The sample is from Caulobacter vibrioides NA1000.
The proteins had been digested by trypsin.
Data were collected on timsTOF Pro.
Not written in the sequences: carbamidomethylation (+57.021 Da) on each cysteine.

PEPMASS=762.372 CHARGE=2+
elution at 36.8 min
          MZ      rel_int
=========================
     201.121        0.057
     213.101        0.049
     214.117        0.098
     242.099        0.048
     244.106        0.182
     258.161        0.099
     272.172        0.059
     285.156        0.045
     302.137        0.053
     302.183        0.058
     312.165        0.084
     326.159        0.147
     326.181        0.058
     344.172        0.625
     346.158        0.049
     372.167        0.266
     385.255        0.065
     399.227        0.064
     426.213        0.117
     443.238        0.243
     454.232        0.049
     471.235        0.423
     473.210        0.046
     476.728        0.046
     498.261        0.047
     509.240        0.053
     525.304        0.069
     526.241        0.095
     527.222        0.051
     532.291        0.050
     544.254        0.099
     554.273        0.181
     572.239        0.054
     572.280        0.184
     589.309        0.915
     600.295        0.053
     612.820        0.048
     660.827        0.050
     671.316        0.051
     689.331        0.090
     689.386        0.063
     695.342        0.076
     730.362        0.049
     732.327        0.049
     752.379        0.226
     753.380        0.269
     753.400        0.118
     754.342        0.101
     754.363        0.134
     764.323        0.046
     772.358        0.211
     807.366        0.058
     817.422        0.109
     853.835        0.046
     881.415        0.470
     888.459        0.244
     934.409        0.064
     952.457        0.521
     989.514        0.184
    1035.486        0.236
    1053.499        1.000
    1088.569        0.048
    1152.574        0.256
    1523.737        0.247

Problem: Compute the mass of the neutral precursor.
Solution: Subtract 1.00728 from the m/z and multiply the result by 2: 1522.729 Da.

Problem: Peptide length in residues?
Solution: 14 residues long.

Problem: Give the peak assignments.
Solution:
272.172	y2 +PR
385.255	y3 +L
532.291	y4 +M(ox)
589.309	y5 +G
752.379	y6 +Y
881.415	y7 +E
952.457	y8 +A
476.728	y8^2
1053.499	y9 +T
1152.574	y10 +V
372.167	b4
471.235	b5 +V
572.280	b6 +T
772.358	b8 +AE
817.422	y7-CH4SO
888.459	y8-CH4SO
1035.486	y9-H2O
1088.569	y10-CH4SO
660.827	y11-H2O^2
689.331	y12-H2O^2
554.273	b6-H2O
754.342	b8-H2O
344.172	a4
443.238	a5
1523.737	precursor
201.121	int VT
244.106	int GW
302.137	int TAE

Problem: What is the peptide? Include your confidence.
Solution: GAGWVTAEYGM(ox)LPR (0.99)

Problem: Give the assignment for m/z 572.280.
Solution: m/z: 572.280 | Ion: b6 | Description: the first 6 residues (GAGWVT), charge 1+

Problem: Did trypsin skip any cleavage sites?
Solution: Count: 0.

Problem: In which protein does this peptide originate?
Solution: Ribonuclease PH (rph, B8GXP2), residues 55 to 68.

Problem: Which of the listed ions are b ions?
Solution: b4, b5, b6 and b8.